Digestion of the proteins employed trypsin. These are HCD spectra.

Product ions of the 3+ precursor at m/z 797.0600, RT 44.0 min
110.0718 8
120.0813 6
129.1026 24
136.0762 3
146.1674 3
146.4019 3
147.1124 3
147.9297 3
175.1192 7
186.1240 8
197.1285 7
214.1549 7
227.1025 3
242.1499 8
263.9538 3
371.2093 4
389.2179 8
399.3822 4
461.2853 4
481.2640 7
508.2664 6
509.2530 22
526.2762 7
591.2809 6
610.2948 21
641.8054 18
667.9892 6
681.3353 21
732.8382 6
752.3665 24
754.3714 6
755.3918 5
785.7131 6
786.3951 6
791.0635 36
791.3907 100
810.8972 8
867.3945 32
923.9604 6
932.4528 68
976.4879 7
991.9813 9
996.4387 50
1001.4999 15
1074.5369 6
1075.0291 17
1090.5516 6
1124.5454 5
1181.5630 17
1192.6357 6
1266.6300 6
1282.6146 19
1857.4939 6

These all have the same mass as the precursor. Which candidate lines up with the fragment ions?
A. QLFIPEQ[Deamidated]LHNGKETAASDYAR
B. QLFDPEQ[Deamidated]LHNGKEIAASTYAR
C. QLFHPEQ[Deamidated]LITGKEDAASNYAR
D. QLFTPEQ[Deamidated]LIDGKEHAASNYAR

C = QLFHPEQ[Deamidated]LITGKEDAASNYAR.

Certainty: 0.90
Marked peaks: immonium H at 110.0718, immonium F at 120.0813, immonium Y at 136.0762, y1 at 175.1192, int(GK) at 186.1240, a2 at 214.1549, int(PE) at 227.1025, b2 at 242.1499, b3-H2O at 371.2093, b3 at 389.2179, b4-H2O at 508.2664, b4-NH3 at 509.2530, b4 at 526.2762, y11++ at 591.2809, y5 at 610.2948, y12++ at 641.8054, y6 at 681.3353, b6 at 752.3665, prec-H2O+++ at 791.0635, prec-NH3+++ at 791.3907, b14-NH3++ at 810.8972, y8 at 867.3945, y17++ at 932.4528, b8-H2O at 976.4879, y18-H2O++ at 991.9813, y9 at 996.4387, y19++ at 1074.5369, b9-NH3 at 1090.5516, y10 at 1124.5454, y11 at 1181.5630, y12 at 1282.6146